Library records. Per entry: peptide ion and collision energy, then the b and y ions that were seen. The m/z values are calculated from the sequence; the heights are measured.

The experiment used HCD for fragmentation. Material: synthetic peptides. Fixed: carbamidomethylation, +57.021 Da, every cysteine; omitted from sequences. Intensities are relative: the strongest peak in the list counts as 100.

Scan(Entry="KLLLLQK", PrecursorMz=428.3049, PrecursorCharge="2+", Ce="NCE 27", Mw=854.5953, peaks=[(147.11, 23, "y1+"), (242.19, 8, "b2+"), (275.17, 19, "y2+"), (355.27, 7, "b3+"), (364.26, 1, "y6++"), (388.26, 23, "y3+"), (468.35, 9, "b4+"), (501.34, 26, "y4+"), (581.44, 17, "b5+"), (614.42, 100, "y5+"), (709.50, 10, "b6+"), (727.51, 96, "y6+")])

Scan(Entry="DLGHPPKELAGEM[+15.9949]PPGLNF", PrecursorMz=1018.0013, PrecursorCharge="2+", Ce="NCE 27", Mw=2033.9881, peaks=[(280.13, 4, "y2+"), (423.20, 32, "b4+"), (520.25, 5, "b5+"), (547.29, 13, "y5+"), (644.34, 100, "y6+"), (696.33, 8, "b13++"), (744.86, 8, "b14++"), (791.38, 7, "y7+"), (806.91, 10, "y15++"), (821.90, 12, "b16++"), (875.44, 5, "y16++"), (878.44, 25, "b17++"), (903.95, 7, "y17++"), (935.46, 19, "b18++"), (987.53, 5, "b9+"), (1048.48, 4, "y10+"), (1058.56, 7, "b10+"), (1244.63, 9, "b12+"), (1391.66, 28, "b13+")])

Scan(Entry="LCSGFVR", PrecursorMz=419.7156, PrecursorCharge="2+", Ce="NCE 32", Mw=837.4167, peaks=[(175.12, 15, "y1+"), (274.12, 7, "b2+"), (274.19, 5, "y2+"), (283.16, 1, "y5++"), (421.26, 4, "y3+"), (478.28, 18, "y4+"), (565.31, 100, "y5+"), (725.34, 63, "y6+")])

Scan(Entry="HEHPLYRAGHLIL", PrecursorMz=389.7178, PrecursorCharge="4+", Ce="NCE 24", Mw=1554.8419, peaks=[(132.10, 23, "y1+"), (202.59, 3, "b3++"), (245.19, 4, "y2+"), (251.11, 1, "b4++"), (267.11, 7, "b2+"), (307.66, 1, "b5++"), (384.90, 2, "y10+++"), (390.25, 9, "y7++"), (400.20, 52, "b10+++"), (404.17, 5, "b3+"), (437.90, 14, "b11+++"), (471.78, 1, "y8++"), (475.59, 1, "b12+++"), (528.32, 1, "y9++"), (531.27, 5, "b9++"), (576.85, 1, "y10++"), (599.80, 100, "b10++"), (656.34, 14, "b11++"), (933.47, 1, "b7+"), (1061.53, 1, "b9+")])

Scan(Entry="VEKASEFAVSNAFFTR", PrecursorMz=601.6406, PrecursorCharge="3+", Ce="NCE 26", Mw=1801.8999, peaks=[(175.12, 4, "y1+"), (229.12, 7, "b2+"), (258.14, 2, "b5++"), (276.17, 7, "y2+"), (285.66, 3, "y4++"), (357.21, 2, "b3+"), (378.20, 2, "y6++"), (396.20, 7, "b7++"), (421.71, 4, "y7++"), (423.24, 32, "y3+"), (428.25, 3, "b4+"), (431.72, 24, "b8++"), (471.25, 4, "y8++"), (481.25, 10, "b9++"), (515.28, 2, "b5+"), (524.77, 8, "b10++"), (570.30, 62, "y4+"), (580.30, 2, "y10++"), (581.79, 2, "b11++"), (617.31, 14, "b12++"), (641.34, 36, "y5+"), (644.33, 6, "b6+"), (755.38, 45, "y6+"), (764.38, 2, "b14++"), (787.90, 4, "y14++"), (791.39, 16, "b7+"), (842.42, 100, "y7+"), (852.42, 1, "y15++"), (862.43, 72, "b8+"), (941.48, 19, "y8+"), (961.50, 14, "b9+"), (1012.52, 5, "y9+"), (1048.53, 3, "b10+"), (1162.57, 1, "b11+"), (1233.61, 2, "b12+")])